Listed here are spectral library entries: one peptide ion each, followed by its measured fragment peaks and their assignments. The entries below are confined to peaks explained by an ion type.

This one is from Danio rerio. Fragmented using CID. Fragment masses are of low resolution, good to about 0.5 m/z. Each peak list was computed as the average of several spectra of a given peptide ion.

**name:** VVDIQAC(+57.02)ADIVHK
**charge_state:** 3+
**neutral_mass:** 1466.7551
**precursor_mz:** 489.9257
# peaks
171.00(42) = a2
199.00(51) = b2
457.40(20) = y8²⁺
521.40(30) = y9²⁺
635.20(1000) = y11²⁺
685.20(61) = y12²⁺
Conf.: very high, 99%